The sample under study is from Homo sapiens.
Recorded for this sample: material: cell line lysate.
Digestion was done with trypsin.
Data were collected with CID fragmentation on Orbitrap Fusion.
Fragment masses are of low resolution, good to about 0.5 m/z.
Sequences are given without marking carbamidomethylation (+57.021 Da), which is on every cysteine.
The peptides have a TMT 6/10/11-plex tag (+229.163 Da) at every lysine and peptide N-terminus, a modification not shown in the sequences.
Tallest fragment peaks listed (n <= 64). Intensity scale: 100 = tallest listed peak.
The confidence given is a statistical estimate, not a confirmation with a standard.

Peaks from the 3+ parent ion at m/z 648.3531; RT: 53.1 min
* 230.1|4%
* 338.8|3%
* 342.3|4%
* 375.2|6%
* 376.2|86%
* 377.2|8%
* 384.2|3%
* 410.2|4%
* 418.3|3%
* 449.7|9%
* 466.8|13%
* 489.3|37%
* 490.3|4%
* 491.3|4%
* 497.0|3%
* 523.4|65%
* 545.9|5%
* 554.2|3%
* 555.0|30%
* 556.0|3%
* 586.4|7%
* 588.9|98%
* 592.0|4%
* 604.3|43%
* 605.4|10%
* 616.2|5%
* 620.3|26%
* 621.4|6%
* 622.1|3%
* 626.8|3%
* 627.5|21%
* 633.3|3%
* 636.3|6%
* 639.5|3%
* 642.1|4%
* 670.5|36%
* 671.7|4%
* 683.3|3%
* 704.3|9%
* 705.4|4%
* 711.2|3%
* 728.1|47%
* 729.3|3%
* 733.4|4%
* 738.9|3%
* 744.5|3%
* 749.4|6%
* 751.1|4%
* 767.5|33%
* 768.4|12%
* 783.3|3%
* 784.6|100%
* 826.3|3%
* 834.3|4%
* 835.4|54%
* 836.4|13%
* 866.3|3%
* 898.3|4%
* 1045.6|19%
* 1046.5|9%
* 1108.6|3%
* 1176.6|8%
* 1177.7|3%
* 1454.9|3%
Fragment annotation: y1 (376.2), y2 (489.3), y3 (604.3), y4 (767.5), y4²⁺ (384.2), y5²⁺ (449.7), y7 (1108.6), y7²⁺ (555.0), y8²⁺ (620.3), b4 (704.3), b5 (835.4), b6²⁺ (466.8), b7 (1045.6), b7²⁺ (523.4), b8 (1176.6), b8²⁺ (588.9), b9²⁺ (670.5), b10²⁺ (728.1), b11²⁺ (784.6), y3-H2O (586.4), y4-H2O (749.4), y7-H2O²⁺ (545.9), y1 M+1 (377.2), y2 M+1 (490.3), y3 M+1 (605.4), b4 M+1 (705.4), y4 M+1 (768.4), b5 M+1 (836.4), b7 M+1 (1046.5), b8 M+1 (1177.7)
Best candidate: VM[Oxidation]EVMPLMYDLK (0.99)
Mods: oxidation on M2
Elemental formula: C82[13C]8H149N15[15N]2O23S3
Calculated mass: 1942.0383 Da
Matched intensity: 85%
Bonds covered: 8 of 11
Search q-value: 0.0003
From protein: Pyruvate dehydrogenase phosphatase regulatory subunit, mitochondrial (PDPR, Q8NCN5)
Precursor neutral mass: 1942.037 Da
Order not fixed by the main ion series: V1-V4